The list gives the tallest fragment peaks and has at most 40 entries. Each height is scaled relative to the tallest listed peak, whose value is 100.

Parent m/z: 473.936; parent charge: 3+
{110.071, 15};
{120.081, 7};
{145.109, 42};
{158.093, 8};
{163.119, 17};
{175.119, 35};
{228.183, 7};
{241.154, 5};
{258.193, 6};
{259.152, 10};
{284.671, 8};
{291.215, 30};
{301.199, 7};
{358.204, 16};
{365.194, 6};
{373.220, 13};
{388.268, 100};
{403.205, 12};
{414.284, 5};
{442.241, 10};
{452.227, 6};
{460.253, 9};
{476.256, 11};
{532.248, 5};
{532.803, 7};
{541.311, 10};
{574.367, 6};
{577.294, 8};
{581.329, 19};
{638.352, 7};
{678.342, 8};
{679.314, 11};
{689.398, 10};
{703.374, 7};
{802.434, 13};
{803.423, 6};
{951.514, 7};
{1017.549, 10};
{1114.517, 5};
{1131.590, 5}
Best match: [+144.1021]-NPIK[+144.1021]FEGGNR
Chance of being right: 99%
Competing matches: none
Mods: an iTRAQ 4-plex tag on the N-terminus and an iTRAQ 4-plex tag on K4
Calculated mass: 1418.7874 Da
Bond coverage: 7 of 9
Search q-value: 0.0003
Residues the ladder does not order: G7-N9
Explained peaks:
- 120.081: imm. F
- 145.109: tag ion
- 158.093: y1-NH3
- 175.119: y1
- 259.152: b1
- 403.205: y4
- 476.256: y7++
- 532.248: y5
- 532.803: y8++
- 581.329: y9++
- 679.314: y6
- 951.514: y7

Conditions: Sample: Mus musculus. Sample details: material: sperm; itraq mix: Cmtm4 knockout and wild type. Enzyme: trypsin. The instrument was Q Exactive.